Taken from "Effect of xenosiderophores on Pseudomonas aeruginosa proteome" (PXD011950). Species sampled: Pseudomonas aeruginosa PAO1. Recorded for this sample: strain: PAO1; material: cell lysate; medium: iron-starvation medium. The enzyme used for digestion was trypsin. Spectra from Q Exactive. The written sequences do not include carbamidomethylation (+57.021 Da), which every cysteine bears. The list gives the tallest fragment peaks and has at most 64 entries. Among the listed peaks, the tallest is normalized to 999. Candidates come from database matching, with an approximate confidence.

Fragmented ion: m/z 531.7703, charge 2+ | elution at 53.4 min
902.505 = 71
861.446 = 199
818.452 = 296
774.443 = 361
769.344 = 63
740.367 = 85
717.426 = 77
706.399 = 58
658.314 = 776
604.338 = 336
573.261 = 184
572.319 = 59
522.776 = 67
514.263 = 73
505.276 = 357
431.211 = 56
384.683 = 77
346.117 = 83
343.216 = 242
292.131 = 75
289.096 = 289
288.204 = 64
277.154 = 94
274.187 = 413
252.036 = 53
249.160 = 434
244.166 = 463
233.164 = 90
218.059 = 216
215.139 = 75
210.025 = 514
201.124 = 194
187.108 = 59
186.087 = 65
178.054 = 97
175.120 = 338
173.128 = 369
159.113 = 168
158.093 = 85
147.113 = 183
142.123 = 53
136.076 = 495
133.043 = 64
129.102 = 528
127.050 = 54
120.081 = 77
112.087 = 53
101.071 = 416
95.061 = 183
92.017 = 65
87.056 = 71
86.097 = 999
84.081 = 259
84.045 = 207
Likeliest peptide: CGAGLVSAATR, 99%
Mods: only the fixed ones
Theoretical neutral mass: 1061.5288 Da
Error: -2.6 ppm
Intensity explained: 30%
Protein's organism: Pseudomonas aeruginosa
Neutral mass: 1061.526 Da
Ions assigned: 86.097 immonium L/I | 112.087 immonium R-NH3 | 133.043 a1 | 158.093 y1-NH3 | 175.120 y1 | 186.087 int GAG | 218.059 b2 | 289.096 b3 | 346.117 b4 | 505.276 y5 | 604.338 y6 | 717.426 y7 | 774.443 y8 | 902.505 y10